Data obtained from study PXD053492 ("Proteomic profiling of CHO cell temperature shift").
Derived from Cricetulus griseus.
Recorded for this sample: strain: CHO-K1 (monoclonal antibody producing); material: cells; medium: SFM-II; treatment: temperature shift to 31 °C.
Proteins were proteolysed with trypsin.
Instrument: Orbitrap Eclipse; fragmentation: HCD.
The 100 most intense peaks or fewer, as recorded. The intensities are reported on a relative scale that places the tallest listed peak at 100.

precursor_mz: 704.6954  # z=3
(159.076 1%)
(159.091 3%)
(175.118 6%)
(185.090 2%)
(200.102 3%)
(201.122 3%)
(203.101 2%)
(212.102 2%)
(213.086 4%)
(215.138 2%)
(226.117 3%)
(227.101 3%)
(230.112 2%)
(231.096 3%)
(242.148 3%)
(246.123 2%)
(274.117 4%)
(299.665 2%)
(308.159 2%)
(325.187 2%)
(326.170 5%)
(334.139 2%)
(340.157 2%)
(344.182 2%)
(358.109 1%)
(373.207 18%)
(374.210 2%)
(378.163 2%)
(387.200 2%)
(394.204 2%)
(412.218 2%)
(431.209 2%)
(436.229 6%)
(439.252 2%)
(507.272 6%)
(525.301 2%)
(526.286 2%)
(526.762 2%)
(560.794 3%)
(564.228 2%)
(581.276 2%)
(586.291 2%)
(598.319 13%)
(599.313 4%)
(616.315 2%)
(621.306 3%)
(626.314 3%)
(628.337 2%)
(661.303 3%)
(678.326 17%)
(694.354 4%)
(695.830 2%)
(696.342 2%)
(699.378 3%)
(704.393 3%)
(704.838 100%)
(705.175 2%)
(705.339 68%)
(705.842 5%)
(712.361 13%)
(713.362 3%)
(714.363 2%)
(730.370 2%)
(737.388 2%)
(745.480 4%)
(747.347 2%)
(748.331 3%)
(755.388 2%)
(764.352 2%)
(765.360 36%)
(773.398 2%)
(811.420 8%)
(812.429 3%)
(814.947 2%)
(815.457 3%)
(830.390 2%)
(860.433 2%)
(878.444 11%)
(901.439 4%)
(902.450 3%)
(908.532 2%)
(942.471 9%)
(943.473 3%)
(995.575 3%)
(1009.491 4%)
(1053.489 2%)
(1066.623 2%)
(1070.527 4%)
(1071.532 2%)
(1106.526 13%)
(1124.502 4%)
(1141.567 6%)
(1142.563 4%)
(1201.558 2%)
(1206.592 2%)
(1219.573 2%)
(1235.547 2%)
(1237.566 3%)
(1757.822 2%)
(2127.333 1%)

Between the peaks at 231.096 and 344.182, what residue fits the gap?
That is a gap of 113.086, so it matches leucine or isoleucine (L/I) (residue mass 113.084).

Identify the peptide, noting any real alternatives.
{"ETLLSWLQAQMVNPQPEK": "99%"}

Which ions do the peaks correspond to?
y3 at 373.207, y5 at 598.319, y5++ at 299.665, y6 at 712.361, y7 at 811.420, y8 at 942.471, y9 at 1070.527, y10 at 1141.567, b2 at 231.096, b3 at 344.182, b6 at 730.370, y6-H2O at 694.354, y9-NH3 at 1053.489, y9-H2O++ at 526.762, y11-H2O++ at 626.314, b2-H2O at 213.086, b3-H2O at 326.170, b4-H2O at 439.252, b5-H2O at 526.286, a2 at 203.101, int LSW at 387.200, immonium W at 159.091, y3 isotope at 374.210, y6 isotope at 713.362, y6 2nd isotope at 714.363, y7 isotope at 812.429, y8 isotope at 943.473, y9 isotope at 1071.532, y10 isotope at 1142.563
Likely interfering peptide: AGTLSITEFADMLSGNAGGFR/3 at m/z 705.67, with y1 at 175.118, b3 at 230.112, y4 at 436.229, y6 at 621.306, y7 at 678.326, y8 at 765.360, b8 at 773.398, y9 at 878.444, y10 at 1009.491, b12 at 1237.566